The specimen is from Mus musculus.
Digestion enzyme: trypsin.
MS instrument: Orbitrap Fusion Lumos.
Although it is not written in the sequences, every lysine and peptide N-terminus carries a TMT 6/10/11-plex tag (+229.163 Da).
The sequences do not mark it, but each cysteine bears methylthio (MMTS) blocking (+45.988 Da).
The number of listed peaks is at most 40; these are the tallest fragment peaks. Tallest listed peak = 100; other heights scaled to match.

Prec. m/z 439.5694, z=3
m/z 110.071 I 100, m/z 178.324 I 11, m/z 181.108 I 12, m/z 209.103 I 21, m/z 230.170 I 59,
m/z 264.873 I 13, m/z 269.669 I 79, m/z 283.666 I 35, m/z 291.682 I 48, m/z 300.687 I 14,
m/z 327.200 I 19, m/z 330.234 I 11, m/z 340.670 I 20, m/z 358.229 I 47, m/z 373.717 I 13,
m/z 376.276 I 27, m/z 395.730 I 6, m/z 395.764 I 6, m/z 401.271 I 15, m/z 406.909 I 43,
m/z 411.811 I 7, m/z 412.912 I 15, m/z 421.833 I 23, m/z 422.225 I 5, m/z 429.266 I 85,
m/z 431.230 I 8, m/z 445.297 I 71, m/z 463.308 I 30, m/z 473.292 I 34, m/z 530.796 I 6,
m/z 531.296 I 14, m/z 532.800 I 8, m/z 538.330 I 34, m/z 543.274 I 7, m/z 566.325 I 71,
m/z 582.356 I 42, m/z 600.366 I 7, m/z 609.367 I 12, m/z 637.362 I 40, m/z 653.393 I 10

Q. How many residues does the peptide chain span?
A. 7 residues in total.

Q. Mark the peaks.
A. {"110.071": "immonium H", "181.108": "internal AH-CO", "209.103": "internal AH", "230.170": "whole tag", "283.666": "b3^2", "291.682": "y3-H3PO4^2", "327.200": "y4-H3PO4^2", "330.234": "a1", "340.670": "y3^2", "358.229": "b1", "376.276": "y1", "395.730": "y5-H3PO4^2", "401.271": "a2", "406.909": "precursor-H3PO4^3", "422.225": "b6-H3PO4^2", "429.266": "b2", "445.297": "y2-H3PO4", "538.330": "a3", "543.274": "y2", "566.325": "b3", "582.356": "y3-H3PO4", "609.367": "a4", "637.362": "b4", "653.393": "y4-H3PO4"}

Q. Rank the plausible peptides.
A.
* QAHAHS[+79.9663]K [almost certain, 99%]

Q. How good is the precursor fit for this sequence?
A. The m/z should be 439.5674 in theory, so the error is +4.5 ppm.

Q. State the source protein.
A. Cadherin-5 (Cdh5, P55284), residues 627 to 633.

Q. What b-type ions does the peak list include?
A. b1, b2, b3 and b4.

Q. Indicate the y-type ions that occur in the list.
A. y1, y2 and y3.